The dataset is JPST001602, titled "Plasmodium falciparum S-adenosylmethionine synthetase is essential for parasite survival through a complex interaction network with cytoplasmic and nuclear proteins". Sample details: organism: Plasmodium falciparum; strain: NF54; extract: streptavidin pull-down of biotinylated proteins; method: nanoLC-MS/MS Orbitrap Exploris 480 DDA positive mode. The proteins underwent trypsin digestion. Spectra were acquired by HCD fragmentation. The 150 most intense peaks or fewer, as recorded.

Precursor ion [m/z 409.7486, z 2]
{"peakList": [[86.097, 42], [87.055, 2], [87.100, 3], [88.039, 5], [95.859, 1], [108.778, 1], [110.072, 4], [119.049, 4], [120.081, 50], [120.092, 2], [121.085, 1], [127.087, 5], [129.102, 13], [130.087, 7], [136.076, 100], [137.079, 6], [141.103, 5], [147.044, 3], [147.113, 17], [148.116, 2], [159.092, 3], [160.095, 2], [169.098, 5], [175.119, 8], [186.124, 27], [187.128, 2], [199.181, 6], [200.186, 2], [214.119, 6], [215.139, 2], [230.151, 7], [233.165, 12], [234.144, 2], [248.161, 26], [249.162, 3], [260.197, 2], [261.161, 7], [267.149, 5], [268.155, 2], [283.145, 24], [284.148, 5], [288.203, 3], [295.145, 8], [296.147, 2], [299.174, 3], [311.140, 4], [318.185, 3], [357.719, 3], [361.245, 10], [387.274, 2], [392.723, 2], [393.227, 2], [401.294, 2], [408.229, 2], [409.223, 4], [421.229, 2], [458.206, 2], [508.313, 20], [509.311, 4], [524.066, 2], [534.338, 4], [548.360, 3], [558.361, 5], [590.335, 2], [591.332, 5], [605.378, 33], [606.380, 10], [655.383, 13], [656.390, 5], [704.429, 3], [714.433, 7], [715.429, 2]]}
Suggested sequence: NVGFLLR
Reliability: 95%
Mods: none | Monoisotopic mass: 817.4810 Da | Error: +2.0 ppm | Bonds covered: 4 of 6 | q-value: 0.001 | Precursor neutral mass: 817.483 Da
Fragment assignments:
mz,ion
175.119,y1
288.203,y2
548.360,y4
605.378,y5
214.119,b2
87.055,a1
186.124,a2
86.097,L/I immonium
120.081,F immonium
87.100,L/I immonium 13C
121.085,F immonium 13C
187.128,a2 13C
606.380,y5 13C